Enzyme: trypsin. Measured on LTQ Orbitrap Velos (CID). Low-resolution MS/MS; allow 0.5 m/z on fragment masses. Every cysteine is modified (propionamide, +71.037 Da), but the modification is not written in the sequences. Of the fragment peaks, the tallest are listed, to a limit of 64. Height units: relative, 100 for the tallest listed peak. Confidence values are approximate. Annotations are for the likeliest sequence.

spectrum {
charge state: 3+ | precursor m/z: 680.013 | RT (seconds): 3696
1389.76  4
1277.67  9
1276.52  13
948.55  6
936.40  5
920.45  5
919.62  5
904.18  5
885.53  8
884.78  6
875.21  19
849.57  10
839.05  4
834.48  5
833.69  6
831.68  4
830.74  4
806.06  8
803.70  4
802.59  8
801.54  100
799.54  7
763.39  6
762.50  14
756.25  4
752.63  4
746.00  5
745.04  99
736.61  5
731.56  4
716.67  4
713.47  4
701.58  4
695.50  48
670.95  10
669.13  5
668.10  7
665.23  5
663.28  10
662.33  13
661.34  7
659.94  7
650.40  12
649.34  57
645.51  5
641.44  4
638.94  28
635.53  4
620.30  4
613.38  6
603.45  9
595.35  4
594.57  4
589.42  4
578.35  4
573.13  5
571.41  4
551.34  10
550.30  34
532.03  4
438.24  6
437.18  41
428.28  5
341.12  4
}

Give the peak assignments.
341.12 (b4), 428.28 (b5), 437.18 (y3), 438.24 (y3 isotope), 550.30 (y4), 551.34 (y4 isotope), 595.35 (b7-H2O), 603.45 (b12²⁺), 613.38 (b7), 620.30 (y10²⁺), 638.94 (b13²⁺), 649.34 (y5), 650.40 (y5 isotope), 695.50 (b14²⁺), 713.47 (y12²⁺), 745.04 (b15²⁺), 762.50 (y6), 763.39 (y6 isotope), 801.54 (b16²⁺), 806.06 (y14²⁺), 849.57 (y15²⁺), 875.21 (b17²⁺), 948.55 (y8), 1276.52 (b13), 1277.67 (b13 isotope), 1389.76 (b14)

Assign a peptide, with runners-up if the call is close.
AVVASGQGEYQDAIVLFDR
Probability correct: 99%

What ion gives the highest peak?
The peak at m/z 801.54 is the ion b16²⁺, which here means the first 16 residues (AVVASGQGEYQDAIVL), charge 2+.

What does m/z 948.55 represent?
m/z 948.55 represents y8, namely the last 8 residues (DAIVLFDR), charge 1+.

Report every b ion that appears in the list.
b4, b5, b7, b12, b13, b14, b15, b16 and b17.